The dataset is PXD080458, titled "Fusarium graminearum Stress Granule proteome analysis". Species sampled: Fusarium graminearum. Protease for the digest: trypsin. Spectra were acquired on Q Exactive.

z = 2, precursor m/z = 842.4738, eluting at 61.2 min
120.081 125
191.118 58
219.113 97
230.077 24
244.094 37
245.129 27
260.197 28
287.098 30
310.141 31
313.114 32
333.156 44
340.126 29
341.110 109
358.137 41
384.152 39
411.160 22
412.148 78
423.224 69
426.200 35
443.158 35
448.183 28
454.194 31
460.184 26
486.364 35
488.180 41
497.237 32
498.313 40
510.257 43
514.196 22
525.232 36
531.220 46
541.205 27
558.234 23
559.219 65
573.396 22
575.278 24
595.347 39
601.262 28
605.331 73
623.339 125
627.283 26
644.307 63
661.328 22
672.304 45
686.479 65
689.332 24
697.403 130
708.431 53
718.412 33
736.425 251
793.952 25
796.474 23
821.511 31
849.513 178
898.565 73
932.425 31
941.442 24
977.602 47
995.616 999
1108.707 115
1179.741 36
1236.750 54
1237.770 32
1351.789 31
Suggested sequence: FANN[+0.9840]GALPPDLSLIIK
Certainty: 0.90
Modifications: deamidation on N4 | Calculated mass: 1682.9243 Da | Mass error: +5.2 ppm | Explained intensity: 60% | Backbone bonds with an ion: 11 of 15 | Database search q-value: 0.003 | Protein: quinol--cytochrome-c reductase (FUG_LOCUS145488, A0A4E9DXK9) | Organism: Gibberella zeae | Observed mass: 1682.933 Da
Assignments:
120.081 F immonium
191.118 a2+
219.113 b2+
230.077 int(NN[+0.9840])
244.094 int(N[+0.9840]GA)
260.197 y2+
287.098 int(NN[+0.9840]G)
310.141 int(PPD)
333.156 b3+
358.137 int(ANN[+0.9840]G)
423.224 int(LPPD)
448.183 b4+
486.364 y4+
488.180 b5-NH3+
498.313 y9++
510.257 int(PPDLS)
558.234 b6-H2O+
559.219 b6-NH3+
573.396 y5+
623.339 int(PPDLSL)
661.328 a7+
672.304 b7-NH3+
686.479 y6+
689.332 b7+
898.565 y8+
977.602 y9-H2O+
995.616 y9+
1108.707 y10+
1179.741 y11+
1236.750 y12+
1351.789 y13+